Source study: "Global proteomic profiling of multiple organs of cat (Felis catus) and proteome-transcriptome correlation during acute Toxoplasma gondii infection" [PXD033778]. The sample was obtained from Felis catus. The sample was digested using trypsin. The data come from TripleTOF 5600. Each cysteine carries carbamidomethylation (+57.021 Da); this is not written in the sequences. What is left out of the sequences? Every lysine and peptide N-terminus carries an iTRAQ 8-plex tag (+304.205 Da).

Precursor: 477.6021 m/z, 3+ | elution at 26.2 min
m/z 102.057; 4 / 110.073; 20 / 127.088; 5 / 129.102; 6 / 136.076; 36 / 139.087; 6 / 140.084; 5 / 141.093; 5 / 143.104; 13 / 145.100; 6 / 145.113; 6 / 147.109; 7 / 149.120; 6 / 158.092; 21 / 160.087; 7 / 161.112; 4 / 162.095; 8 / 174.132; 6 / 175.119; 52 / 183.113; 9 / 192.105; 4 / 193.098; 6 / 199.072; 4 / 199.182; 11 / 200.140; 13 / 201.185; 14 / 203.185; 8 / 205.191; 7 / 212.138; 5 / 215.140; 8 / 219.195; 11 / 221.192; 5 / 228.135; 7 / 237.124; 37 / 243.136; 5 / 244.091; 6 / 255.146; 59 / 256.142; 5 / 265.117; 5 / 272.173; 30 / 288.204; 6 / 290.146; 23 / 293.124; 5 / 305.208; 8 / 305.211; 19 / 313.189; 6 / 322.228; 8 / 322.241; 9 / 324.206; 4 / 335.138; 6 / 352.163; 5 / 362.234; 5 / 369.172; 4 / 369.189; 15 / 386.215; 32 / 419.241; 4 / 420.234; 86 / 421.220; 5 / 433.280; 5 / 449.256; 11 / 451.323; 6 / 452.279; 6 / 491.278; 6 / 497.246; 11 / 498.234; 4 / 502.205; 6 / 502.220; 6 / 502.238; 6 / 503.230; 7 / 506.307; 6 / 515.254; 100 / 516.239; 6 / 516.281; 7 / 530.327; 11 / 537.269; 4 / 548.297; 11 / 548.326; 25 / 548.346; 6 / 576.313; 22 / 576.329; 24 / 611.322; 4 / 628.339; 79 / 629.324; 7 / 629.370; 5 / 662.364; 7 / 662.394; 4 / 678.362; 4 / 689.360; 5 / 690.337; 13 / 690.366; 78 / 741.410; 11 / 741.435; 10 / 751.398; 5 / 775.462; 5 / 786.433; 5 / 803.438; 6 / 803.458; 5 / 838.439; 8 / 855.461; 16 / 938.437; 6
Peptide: DGVNLLENPR [0.90]
PTMs: only the fixed ones | Molecular formula: C54[13C]7H103N18[15N]O20 | Bond coverage: 8 of 9 | From protein: Ig-like domain-containing protein (JAM2, A0ABI7YFP2) | Protein positions: 171-180 | Protein's organism: Felis catus | Precursor neutral mass: 1429.784 Da | Order taken from the database: G2-V3
Labelled peaks: y1 175.119, y2 272.173, y3 386.215, y4 515.254, y5 628.339, y6 741.435, y7 855.461, b1 420.234, b3 576.329, b4 690.366, b5 803.458, y1-NH3 158.092, y2-NH3 255.146, y3-NH3 369.189, y4-H2O 497.246, y4-NH3 498.234, y5-NH3 611.322, y7-NH3 838.439, y7-H2O^2 419.241, b5-NH3 786.433, a3 548.326, a5 775.462, NL-CO internal 200.140, LE-CO internal 215.140, NL internal 228.135, LE internal 243.136, EN internal 244.091, tag ion 305.211